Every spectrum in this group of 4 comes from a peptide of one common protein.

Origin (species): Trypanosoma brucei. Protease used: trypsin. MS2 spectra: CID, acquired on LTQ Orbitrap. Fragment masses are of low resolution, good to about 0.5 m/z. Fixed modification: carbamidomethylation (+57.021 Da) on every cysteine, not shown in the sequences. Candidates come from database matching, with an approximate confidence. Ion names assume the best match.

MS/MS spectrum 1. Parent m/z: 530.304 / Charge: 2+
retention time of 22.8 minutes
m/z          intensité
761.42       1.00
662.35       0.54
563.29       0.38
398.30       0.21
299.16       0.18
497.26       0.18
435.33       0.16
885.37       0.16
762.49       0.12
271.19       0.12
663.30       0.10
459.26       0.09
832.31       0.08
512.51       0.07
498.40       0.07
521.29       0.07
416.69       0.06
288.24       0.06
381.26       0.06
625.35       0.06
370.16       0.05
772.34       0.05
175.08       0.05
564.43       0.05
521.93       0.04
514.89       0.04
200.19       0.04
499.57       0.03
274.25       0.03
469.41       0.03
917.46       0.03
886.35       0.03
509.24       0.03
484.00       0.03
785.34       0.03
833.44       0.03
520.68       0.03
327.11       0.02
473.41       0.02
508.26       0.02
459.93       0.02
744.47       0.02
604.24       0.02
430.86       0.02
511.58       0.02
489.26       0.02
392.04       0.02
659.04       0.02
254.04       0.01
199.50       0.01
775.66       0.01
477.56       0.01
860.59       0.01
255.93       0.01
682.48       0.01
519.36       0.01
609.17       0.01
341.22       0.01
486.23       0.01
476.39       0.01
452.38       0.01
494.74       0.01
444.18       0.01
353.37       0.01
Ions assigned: y1 = 175.08, y2 = 288.24, y3 = 435.33, y4 = 563.29, y5 = 662.35, y6 = 761.42, y8 = 917.46, y8²⁺ = 459.26, b3 = 200.19, b4 = 299.16, b5 = 398.30, b6 = 497.26, b7 = 625.35, b8 = 772.34, b9 = 885.37, a4 or y2-NH3 = 271.19, prec-H2O²⁺ = 521.29, b6 M+1 = 498.40, y4 M+1 = 564.43, y5 M+1 = 663.30, y6 M+1 = 762.49, b9 M+1 = 886.35
Peptide: AAGVVVQM[+15.9949]IR (0.99)

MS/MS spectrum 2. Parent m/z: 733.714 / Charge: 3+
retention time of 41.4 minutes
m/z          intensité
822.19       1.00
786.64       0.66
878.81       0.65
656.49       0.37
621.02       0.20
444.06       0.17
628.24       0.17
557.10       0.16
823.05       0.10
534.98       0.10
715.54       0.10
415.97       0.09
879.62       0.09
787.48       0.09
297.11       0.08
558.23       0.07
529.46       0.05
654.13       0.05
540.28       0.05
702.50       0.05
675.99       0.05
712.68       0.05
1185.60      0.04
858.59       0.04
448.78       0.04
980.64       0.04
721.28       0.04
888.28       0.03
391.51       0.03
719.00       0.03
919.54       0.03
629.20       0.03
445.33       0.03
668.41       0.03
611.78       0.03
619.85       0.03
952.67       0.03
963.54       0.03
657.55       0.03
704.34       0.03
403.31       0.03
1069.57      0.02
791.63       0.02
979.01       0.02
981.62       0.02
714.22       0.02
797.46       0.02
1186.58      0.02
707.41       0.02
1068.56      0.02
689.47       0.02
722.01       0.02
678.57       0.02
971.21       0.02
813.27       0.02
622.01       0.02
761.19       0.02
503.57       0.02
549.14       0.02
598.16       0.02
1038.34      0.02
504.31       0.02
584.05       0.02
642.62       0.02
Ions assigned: y3 = 403.31, y4 = 540.28, y5 = 668.41, y9 = 1068.56, y9²⁺ = 534.98, y11²⁺ = 621.02, y12²⁺ = 656.49, y14²⁺ = 786.64, y15²⁺ = 822.19, y16²⁺ = 878.81, y18²⁺ = 980.64, b3 = 297.11, b4 = 444.06, b6 = 628.24, b18²⁺ = 963.54, b5 or b11-H2O²⁺ = 557.10, b6 M+1 = 629.20
Peptide: [-17.0265]-QQGFLALFAGDTGEIKHEVR (0.99)

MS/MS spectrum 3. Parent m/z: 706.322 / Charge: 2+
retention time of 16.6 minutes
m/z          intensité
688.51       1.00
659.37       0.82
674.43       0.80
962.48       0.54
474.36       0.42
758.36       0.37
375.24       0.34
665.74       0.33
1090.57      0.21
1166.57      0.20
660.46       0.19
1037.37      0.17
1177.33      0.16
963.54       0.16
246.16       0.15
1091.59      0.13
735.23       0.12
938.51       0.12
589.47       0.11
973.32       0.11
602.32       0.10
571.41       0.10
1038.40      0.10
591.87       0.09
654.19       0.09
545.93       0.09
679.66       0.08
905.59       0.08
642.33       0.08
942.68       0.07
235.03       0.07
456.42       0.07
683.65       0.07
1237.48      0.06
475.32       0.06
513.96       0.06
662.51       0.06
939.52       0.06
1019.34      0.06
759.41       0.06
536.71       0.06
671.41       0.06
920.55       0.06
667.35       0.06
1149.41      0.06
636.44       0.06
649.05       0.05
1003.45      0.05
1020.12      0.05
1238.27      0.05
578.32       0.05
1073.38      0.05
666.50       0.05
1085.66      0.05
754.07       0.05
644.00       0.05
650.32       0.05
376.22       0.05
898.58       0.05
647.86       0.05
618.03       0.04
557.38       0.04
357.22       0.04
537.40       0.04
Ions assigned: y2 = 246.16, y3 = 375.24, y4 = 474.36, y5 = 602.32, y6 = 659.37, y7 = 758.36, y8 = 905.59, y9 = 962.48, y10 = 1090.57, y10²⁺ = 545.93, y11²⁺ = 589.47, b2 = 235.03, b6 = 654.19, b9 = 938.51, b10 = 1037.37, b11 = 1166.57, b12 = 1237.48, y3-H2O = 357.22, y6-NH3 = 642.33, b7-H2O = 735.23, b11-NH3 = 1149.41, y3 M+1 = 376.22, y4 M+1 = 475.32, y6 M+1 = 660.46, y7 M+1 = 759.41, b9 M+1 = 939.52, y9 M+1 = 963.54, b10 M+1 = 1038.40, y10 M+1 = 1091.59
Peptide: M[+15.9949]SSQGM[+15.9949]VGQVEAR (0.99)

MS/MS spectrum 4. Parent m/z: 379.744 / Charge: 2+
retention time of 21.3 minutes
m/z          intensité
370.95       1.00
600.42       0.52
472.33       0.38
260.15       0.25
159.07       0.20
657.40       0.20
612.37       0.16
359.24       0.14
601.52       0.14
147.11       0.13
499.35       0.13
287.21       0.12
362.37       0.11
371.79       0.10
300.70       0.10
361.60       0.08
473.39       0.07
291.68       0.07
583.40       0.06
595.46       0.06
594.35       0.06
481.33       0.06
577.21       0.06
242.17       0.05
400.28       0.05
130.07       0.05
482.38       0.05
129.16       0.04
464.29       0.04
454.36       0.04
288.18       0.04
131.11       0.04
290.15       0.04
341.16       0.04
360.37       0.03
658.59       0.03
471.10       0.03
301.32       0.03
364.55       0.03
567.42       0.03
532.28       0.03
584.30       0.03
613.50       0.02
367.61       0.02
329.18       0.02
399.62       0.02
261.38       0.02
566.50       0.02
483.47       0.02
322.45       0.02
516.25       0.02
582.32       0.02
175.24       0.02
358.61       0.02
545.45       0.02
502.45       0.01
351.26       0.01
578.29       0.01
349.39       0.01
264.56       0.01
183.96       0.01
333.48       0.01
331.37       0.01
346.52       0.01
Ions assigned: y1 = 147.11, y2 = 260.15, y3 = 359.24, y4 = 472.33, y5 = 600.42, y5²⁺ = 300.70, y6 = 657.40, y6²⁺ = 329.18, b2 = 159.07, b3 = 287.21, b4 = 400.28, b5 = 499.35, b6 = 612.37, y1-H2O = 129.16, y1-NH3 = 130.07, y2-H2O = 242.17, y4-H2O = 454.36, y5-NH3 = 583.40, b5-H2O = 481.33, b6-H2O = 594.35, prec-H2O²⁺ = 370.95, y3 M+1 = 360.37, y4 M+1 = 473.39, y5-NH3 M+1 = 584.30, y5 M+1 = 601.52, b6 M+1 = 613.50, y6 M+1 = 658.59
Peptide: TGQLVLK (0.99)

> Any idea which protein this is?
RuvB-like helicase (Tb04.29M18.640, Q583J3).

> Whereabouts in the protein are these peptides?
MSSQGMVGQVEAR (39-51), AAGVVVQMIR (53-62), TGQLVLK (159-165), QQGFLALFAGDTGEIKHEVR (255-274).

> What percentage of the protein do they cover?
Coverage by residue: 50 of 474 (11%).